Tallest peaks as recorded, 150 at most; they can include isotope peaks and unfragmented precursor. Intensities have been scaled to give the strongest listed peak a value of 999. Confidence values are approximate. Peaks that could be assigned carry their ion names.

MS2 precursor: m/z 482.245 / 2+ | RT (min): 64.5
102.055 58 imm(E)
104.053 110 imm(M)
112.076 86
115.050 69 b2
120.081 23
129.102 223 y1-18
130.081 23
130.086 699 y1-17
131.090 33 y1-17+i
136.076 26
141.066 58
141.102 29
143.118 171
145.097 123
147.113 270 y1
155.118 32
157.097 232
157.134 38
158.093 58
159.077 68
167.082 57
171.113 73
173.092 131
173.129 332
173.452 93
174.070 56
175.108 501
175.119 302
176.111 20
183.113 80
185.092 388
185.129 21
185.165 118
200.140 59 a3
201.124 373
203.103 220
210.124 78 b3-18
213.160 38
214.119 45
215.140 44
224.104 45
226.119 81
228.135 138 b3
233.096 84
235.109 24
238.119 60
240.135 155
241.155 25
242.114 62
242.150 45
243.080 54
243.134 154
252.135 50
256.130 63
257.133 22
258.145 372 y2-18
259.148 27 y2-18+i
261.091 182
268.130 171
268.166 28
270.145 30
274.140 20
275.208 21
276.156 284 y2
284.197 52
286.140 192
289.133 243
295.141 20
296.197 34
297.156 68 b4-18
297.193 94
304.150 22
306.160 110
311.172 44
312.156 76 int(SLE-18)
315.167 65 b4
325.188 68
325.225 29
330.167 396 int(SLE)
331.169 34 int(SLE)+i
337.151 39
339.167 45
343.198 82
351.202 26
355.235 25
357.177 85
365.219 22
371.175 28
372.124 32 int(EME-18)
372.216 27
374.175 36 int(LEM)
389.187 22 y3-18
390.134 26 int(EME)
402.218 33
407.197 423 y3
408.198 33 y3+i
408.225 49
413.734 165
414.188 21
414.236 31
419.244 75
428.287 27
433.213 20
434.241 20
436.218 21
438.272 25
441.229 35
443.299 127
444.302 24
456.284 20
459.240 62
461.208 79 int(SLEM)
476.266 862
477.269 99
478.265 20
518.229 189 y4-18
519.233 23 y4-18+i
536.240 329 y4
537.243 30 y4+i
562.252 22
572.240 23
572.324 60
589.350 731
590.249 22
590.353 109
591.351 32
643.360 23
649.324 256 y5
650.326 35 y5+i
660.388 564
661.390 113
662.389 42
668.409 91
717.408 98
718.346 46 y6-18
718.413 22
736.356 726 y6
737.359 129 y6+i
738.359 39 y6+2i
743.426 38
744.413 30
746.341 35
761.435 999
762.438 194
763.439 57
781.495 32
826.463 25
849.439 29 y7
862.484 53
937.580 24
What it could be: {"GGLSLEMEK": 0.99}
Chemical formula: C40H70N10O15S
Bond coverage: 7 of 8
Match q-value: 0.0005
Protein: Chaperone protein HtpG (htpG, Q8RGH4)
Position in protein: 526-534
Taxon: Fusobacterium nucleatum
Measured neutral mass: 962.475 Da
Likely interfering peptide: TTTALGIMR (2+), giving y1 (175.12) | b2 (203.10) | b3 (304.15) | y2 (306.16) | y3 (419.24) | y4 (476.27) | y5 (589.35) | y6 (660.39) | y7 (761.44) | y8 (862.48)

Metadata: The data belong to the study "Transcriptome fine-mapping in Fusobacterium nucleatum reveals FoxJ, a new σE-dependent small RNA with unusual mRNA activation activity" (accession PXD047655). The analysed material came from Fusobacterium nucleatum subsp. nucleatum ATCC 23726. Experimental condition: strain: ATCC 23726; material: cells; genome: NZ_CP028109.1. Enzymatic digestion was performed using trypsin. MS2 spectra: HCD, acquired on Orbitrap Fusion.